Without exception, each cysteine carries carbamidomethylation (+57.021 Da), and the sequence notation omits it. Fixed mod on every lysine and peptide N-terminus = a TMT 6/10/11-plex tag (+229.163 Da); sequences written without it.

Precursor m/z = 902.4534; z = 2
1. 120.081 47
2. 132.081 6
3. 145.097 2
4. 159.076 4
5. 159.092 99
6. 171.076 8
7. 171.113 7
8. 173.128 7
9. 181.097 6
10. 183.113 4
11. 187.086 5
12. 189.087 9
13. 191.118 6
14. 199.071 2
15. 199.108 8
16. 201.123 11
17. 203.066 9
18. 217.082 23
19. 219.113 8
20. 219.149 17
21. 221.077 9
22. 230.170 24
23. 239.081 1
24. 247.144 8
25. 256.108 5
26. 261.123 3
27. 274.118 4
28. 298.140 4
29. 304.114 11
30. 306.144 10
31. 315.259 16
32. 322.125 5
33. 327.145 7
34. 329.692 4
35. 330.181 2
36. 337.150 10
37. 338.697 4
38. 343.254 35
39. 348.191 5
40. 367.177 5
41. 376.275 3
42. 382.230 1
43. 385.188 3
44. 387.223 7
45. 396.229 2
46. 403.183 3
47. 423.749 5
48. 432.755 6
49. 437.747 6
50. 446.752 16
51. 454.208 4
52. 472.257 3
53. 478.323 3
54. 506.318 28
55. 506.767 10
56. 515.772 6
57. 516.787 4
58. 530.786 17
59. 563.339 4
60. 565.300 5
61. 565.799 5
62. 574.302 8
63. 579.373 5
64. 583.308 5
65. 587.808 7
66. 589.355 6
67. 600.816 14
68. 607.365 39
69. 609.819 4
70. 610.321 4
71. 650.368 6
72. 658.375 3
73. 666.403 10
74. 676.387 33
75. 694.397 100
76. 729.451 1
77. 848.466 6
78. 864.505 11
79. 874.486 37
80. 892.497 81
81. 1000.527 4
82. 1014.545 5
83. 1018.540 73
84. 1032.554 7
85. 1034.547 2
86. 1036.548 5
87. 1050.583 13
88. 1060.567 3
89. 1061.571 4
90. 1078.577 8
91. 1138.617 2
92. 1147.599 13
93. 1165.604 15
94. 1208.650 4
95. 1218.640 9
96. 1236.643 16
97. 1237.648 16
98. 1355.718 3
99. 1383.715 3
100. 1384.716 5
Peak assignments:
221.077	y2
322.125	y3
343.254	b1
506.318	b2
607.365	b3
694.397	b4
892.497	b6
1078.577	b7
1165.604	b8
1236.643	b9
1383.715	b10
203.066	y2-H2O
304.114	y3-H2O
403.183	y4-H2O
589.355	b3-H2O
676.387	b4-H2O
874.486	b6-H2O
1060.567	b7-H2O
1147.599	b8-H2O
1218.640	b9-H2O
315.259	a1
478.323	a2
579.373	a3
666.403	a4
864.505	a6
1050.583	a7
1208.650	a9
1355.718	a10
159.076	SA internal
171.076	TS-H2O internal
171.113	PT-CO internal
173.128	VT-CO internal
181.097	PT-H2O internal
183.113	VT-H2O internal
189.087	TS internal
191.118	AF-CO internal
199.071	TD-H2O internal
199.108	PT internal
201.123	VT internal
217.082	TD internal
219.113	AF internal
219.149	FV-CO internal
247.144	FV internal
256.108	WS-H2O internal
274.118	WS internal
306.144	SAF internal
330.181	FVT-H2O internal
348.191	FVT internal
367.177	PTW-H2O internal
385.188	PTW internal
120.081	imm. F
159.092	imm. W
230.170	intact tag
1061.571	b7-H2O+i
1237.648	b9+i
Candidates, best first: {"IYTSPTWSAFVTDS": "99%"}
Monoisotopic mass: 1802.8930 Da; Mass error: -0.4 ppm; Explained intensity: 74%; Bonds covered: 11 of 13; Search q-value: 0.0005; From protein: Galectin-3-binding protein (LGALS3BP, Q08380); Organism: Homo sapiens; Neutral mass: 1802.892 Da; Specificity: one end was not made by the enzyme

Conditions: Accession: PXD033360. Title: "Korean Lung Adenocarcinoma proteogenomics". Source organism: Homo sapiens. Proteolytic enzyme: trypsin. Instrument and fragmentation method: Q Exactive, HCD.